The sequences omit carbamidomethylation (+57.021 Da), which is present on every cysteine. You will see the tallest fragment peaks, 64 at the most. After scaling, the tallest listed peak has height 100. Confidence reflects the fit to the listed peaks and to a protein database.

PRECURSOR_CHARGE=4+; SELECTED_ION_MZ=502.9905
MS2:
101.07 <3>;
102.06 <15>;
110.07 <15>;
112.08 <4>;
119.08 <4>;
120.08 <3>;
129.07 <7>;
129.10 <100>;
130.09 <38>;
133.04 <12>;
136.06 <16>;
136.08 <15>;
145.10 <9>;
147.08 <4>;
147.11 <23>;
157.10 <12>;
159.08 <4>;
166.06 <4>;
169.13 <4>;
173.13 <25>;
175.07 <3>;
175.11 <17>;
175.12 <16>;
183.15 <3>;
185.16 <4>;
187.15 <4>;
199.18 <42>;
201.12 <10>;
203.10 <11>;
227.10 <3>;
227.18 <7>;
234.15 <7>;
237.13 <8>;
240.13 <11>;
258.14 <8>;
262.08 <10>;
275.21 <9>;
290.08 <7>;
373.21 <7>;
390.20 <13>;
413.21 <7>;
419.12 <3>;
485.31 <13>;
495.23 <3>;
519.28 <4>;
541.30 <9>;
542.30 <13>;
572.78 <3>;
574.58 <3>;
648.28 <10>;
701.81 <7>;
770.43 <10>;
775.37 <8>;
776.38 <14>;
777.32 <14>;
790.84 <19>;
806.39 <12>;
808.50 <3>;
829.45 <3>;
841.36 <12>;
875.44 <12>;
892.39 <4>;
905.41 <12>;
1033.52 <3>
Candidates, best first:
  IITTCEEEKKEEEGGEK - 99%
Modified residues: only the fixed ones | Molecular formula: C82H137N21O35S | Theoretical neutral mass: 2007.9307 Da | Precursor mass error: +1.1 ppm | Cleavages seen: 9 of 16 | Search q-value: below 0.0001 | Source protein: Uncharacterized protein (NCU06915, Q7S3D8) | Species: Neurospora crassa | Neutral mass: 2007.933 Da
What each peak is: 102.06 -> Imm-E, 129.10 -> y1-H2O, 130.09 -> y1-NH3, 133.04 -> Imm-C(cam), 147.11 -> y1, 199.18 -> a2, 227.18 -> b2, 258.14 -> y2-H2O, 390.20 -> y4, 419.12 -> internal CEE, 572.78 -> y10-H2O²⁺, 648.28 -> y6, 701.81 -> y12-H2O²⁺, 777.32 -> y7, 790.84 -> y13²⁺, 841.36 -> y14²⁺, 905.41 -> y8, 1033.52 -> y9

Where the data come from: Sample species: Neurospora crassa. Experimental condition: strain: FGSC 2489; genotype: wild type; medium: Vogel's salts, pre-grown on 2% sucrose; treatment: D-xylose; dose: 2 mM; time: 2 minute. Enzymatic digestion was performed using trypsin. The measurements were made on Q Exactive.